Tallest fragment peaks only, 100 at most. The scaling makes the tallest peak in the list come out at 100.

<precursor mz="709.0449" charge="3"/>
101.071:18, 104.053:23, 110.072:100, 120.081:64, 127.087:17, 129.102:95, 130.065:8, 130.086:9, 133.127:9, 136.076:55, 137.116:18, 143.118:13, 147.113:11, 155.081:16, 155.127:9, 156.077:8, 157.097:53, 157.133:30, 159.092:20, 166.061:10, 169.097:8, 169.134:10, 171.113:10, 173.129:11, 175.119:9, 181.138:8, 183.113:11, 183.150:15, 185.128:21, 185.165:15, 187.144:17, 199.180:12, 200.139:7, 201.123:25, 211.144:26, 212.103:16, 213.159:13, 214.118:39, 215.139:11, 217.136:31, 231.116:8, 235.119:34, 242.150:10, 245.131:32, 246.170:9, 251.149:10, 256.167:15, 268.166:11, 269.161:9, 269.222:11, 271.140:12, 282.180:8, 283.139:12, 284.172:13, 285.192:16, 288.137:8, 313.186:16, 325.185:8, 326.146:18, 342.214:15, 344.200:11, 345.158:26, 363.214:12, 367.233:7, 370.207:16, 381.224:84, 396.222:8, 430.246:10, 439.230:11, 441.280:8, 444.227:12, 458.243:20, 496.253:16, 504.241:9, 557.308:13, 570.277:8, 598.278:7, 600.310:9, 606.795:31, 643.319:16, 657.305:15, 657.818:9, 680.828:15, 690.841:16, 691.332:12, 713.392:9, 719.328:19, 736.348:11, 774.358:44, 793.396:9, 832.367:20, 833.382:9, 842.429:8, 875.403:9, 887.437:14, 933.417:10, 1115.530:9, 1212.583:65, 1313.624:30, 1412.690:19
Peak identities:
- 147.11: y1
- 284.17: y2
- 381.22: y3
- 496.25: y4
- 643.32: y5
- 774.36: y6
- 887.44: y7
- 444.23: y7²⁺
- 1115.53: y9
- 1212.58: y10
- 606.80: y10²⁺
- 1313.62: y11
- 1412.69: y12
- 129.10: y1-H2O
- 130.09: y1-NH3
- 363.21: y3-H2O
- 598.28: y10-NH3²⁺
- 326.15: PNN internal
- 439.23: PNNI internal
- 104.05: immonium M
- 110.07: immonium H
- 120.08: immonium F
Suggested sequence: [+43.0058]-TVSGVLLVTPNNIMFDPHK (confidence 99%)
Elemental formula: C95H153N25O28S; Mass error: +4.3 ppm; Bond coverage: 11 of 18; From protein: Oxidation resistance protein 1 (OXR1, Q8N573); Order not fixed by the main ion series: T1-L7

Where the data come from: The sample under study is from Homo sapiens. Sample details: material: cultured cells; method: SILAC triplex (light, medium, heavy), Q Exactive HCD DDA; mixed cell types: embryonic stem cells, embryonic stem cell-derived MSC, bone marrow-derived MSC; extract: cytosolic protein fraction; fraction: 9. The technique used to fragment the peptides was HCD.